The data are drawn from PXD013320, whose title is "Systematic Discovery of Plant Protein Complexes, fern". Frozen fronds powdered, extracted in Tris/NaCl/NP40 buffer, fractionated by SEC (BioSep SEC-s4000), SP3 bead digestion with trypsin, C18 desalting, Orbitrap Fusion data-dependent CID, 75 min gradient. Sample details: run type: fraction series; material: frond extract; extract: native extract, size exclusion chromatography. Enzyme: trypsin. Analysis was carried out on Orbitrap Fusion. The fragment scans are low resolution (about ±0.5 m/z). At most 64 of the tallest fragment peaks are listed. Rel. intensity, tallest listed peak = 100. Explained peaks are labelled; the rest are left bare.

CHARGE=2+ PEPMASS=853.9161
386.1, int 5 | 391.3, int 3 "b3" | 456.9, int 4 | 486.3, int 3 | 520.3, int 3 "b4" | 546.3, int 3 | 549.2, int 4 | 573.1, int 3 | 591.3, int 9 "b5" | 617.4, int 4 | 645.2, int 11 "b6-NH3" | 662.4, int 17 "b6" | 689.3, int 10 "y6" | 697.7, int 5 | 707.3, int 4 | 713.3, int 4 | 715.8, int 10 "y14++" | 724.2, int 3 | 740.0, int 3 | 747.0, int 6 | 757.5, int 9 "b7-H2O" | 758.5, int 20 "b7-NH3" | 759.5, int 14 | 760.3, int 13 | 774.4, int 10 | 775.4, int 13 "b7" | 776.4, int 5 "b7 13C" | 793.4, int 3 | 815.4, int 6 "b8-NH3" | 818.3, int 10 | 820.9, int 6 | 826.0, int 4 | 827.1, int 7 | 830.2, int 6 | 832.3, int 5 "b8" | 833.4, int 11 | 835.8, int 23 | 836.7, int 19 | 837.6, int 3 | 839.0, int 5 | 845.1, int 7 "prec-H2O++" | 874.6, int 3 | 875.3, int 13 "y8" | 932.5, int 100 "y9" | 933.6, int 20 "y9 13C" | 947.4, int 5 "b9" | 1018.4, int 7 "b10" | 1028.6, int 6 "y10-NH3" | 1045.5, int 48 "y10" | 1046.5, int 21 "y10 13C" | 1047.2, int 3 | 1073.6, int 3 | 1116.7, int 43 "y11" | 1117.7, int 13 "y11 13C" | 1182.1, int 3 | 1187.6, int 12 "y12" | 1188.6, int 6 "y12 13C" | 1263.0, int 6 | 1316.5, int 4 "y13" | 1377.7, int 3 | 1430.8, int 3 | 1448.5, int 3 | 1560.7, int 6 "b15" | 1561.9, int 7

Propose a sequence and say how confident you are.
YLNEAALGDANEDAIK
Confidence in the match: 0.99
Runners-up: none close

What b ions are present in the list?
b3, b4, b5, b6, b7, b8, b9, b10 and b15.